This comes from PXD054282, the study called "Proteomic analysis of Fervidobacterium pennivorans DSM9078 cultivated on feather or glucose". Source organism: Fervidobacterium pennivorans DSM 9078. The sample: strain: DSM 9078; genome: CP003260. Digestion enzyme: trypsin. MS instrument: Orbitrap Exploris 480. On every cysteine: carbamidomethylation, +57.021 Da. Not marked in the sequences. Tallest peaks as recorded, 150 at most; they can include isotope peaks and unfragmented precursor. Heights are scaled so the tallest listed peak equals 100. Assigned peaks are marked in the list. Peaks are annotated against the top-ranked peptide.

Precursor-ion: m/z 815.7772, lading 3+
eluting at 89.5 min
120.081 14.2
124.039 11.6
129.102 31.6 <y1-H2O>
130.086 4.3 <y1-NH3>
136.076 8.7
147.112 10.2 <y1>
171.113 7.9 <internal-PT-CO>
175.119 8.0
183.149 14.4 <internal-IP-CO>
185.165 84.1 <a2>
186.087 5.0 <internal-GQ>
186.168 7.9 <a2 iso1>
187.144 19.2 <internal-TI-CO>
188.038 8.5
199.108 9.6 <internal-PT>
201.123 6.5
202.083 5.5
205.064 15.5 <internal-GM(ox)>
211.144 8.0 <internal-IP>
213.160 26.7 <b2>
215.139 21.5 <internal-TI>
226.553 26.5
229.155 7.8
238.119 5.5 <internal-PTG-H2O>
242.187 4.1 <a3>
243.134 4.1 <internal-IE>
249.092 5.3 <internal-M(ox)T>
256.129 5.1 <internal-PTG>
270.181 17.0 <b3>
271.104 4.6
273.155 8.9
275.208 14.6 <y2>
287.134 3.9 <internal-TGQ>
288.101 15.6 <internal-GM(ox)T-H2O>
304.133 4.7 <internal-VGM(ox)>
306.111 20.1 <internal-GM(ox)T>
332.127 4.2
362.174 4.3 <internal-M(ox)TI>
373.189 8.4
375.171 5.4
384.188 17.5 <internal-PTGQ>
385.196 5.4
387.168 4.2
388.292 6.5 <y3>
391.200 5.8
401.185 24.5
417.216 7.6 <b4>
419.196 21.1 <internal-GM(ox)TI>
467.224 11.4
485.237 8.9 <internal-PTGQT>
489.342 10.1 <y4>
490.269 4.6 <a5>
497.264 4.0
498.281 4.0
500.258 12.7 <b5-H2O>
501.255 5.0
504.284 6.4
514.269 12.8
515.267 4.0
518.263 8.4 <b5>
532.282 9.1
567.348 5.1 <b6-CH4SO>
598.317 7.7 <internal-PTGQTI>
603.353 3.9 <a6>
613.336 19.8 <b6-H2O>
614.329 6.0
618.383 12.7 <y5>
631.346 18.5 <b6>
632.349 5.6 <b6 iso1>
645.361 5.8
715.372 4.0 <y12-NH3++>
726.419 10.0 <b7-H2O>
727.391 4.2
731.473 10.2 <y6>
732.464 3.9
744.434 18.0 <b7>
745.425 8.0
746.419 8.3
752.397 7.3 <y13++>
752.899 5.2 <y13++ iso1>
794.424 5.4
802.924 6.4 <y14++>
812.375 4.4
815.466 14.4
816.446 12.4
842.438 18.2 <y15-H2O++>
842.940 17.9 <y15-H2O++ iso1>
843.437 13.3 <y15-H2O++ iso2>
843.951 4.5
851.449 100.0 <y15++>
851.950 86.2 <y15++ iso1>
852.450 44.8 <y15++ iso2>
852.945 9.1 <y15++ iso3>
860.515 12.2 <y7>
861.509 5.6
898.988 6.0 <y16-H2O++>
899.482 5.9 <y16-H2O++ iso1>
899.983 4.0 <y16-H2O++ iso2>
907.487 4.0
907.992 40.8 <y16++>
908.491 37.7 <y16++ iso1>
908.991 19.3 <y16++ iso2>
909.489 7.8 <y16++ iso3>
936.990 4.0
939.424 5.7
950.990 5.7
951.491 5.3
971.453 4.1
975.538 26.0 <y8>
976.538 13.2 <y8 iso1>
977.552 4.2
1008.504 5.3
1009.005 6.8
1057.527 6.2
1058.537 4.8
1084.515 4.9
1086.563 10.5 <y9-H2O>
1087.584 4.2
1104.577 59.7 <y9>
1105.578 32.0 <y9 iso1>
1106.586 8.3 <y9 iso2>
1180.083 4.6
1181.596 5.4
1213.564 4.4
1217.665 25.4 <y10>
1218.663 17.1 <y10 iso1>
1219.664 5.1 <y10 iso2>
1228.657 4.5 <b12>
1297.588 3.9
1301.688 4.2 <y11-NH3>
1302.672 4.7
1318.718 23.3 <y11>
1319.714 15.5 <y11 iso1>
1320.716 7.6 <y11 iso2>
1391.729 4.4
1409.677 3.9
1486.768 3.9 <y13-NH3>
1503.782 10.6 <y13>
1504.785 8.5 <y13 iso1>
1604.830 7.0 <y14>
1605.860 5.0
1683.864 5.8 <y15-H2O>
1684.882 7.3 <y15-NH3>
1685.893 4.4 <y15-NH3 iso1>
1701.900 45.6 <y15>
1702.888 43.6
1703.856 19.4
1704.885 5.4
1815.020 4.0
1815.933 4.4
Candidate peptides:
1. LVGM(ox)TIIPTGQTIEDEIETLKK - 99%
Molecular formula: C107H185N25O37S
Theoretical neutral mass: 2444.3084 Da
Precursor mass error: +0.6 ppm
Explained intensity: 74%
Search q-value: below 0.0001
Source protein: Probable 2,3-bisphosphoglycerate-independent phosphoglycerate mutase (apgM, H9UC07)
Protein positions: 262-283
Neutral mass: 2444.310 Da
Order taken from the database: L1-V2, G10-Q11